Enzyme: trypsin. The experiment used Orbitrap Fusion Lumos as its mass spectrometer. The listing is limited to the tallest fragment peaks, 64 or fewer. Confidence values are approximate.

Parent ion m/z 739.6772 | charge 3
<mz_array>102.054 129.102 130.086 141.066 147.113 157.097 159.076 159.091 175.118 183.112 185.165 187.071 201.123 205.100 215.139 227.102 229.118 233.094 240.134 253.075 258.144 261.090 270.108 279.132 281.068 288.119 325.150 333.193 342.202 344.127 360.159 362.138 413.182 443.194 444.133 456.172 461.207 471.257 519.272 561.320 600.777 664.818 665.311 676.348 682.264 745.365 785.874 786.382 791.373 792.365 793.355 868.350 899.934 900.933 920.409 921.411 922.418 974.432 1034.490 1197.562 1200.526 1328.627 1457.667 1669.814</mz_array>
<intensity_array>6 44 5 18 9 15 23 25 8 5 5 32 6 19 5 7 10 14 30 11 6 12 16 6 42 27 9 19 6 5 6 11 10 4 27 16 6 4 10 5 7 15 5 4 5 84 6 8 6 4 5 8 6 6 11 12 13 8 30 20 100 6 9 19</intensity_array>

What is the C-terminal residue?
It is lysine (K).

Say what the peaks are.
147.113 [y1 +K] | 333.193 [y2 +W] | 519.272 [y3 +W] | 745.365 [y5 +PE] | 974.432 [y7 +ND] | 1200.526 [y9 +PE] | 600.777 [y9++] | 1328.627 [y10 +K] | 664.818 [y10++] | 1457.667 [y11 +E] | 785.874 [y12++ +I] | 1669.814 [y13 +V] | 899.934 [y14++ +E] | 187.071 [b2 +GE] | 288.119 [b3 +T] | 129.102 [y1-H2O] | 130.086 [y1-NH3] | 270.108 [b3-H2O] | 159.076 [a2] | 201.123 [internal EV-CO] | 205.100 [internal TM-CO] | 227.102 [internal PE] | 229.118 [internal EV] | 233.094 [internal TM] | 240.134 [internal EK-H2O] | 258.144 [internal EK] | 261.090 [internal ME] | 342.202 [internal EVI] | 344.127 [internal ETM-H2O] | 360.159 [internal MEV] | 362.138 [internal ETM] | 413.182 [internal PEW] | 456.172 [internal PEND] | 461.207 [internal TMEV] | 682.264 [internal PENDPE] | 102.054 [imm. E] | 159.091 [imm. W] | 786.382 [y12++ M+1]

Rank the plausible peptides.
GETMEVIEKPENDPEWWK (0.99)

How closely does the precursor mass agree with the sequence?
Calculated m/z 739.6771 implies an error of +0.1 ppm.

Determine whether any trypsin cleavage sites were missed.
Missed cleavages: none.

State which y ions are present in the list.
y1, y2, y3, y5, y7, y9, y10, y11, y12, y13 and y14.

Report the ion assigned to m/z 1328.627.
What appears at m/z 1328.627 is y10, namely the last 10 residues (KPENDPEWWK), charge 1+.